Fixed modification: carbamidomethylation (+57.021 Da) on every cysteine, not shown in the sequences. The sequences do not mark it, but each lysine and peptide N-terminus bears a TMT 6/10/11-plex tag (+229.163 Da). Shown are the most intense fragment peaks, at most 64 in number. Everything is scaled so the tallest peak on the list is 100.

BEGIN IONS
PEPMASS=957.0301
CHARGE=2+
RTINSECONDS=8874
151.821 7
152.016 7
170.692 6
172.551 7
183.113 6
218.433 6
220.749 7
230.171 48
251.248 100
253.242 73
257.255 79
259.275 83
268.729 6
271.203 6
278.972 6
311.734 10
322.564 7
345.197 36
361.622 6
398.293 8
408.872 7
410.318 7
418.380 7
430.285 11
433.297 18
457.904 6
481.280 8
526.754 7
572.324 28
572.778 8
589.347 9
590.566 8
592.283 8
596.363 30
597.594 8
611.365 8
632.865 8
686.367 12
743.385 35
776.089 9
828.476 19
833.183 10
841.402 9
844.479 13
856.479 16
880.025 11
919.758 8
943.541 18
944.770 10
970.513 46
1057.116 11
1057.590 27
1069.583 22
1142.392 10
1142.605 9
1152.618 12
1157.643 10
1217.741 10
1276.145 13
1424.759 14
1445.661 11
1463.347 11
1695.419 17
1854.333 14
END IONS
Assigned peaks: [(230.17, "cleaved tag"), (345.20, "b1"), (430.29, "a2"), (433.30, "y2"), (572.32, "b3"), (596.36, "y3"), (686.37, "b4"), (743.39, "b5"), (828.48, "a6"), (844.48, "y5"), (856.48, "b6"), (943.54, "y6"), (970.51, "b7"), (1057.59, "y7"), (1069.58, "b8"), (1152.62, "b9-H2O")]
Possible sequences:
  DLNNGINVTFYGK - 0.99
Elemental formula: C81[13C]8H139N19[15N]2O25 | Theoretical neutral mass: 1912.0460 Da | Intensity explained: 35% | Bonds covered: 9 of 12 | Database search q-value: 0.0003

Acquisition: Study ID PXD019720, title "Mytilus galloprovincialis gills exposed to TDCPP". The material is from Mytilus galloprovincialis. The sample: run type: fraction series; material: gills; mixed conditions: control, solvent control (acetone) and TDCPP 10 µg/L at 7 and 28 days; extract: high pH reversed-phase peptide fraction; fraction: fraction 6. The sample was digested using trypsin. Measurements were performed with LTQ Orbitrap Elite as the instrument.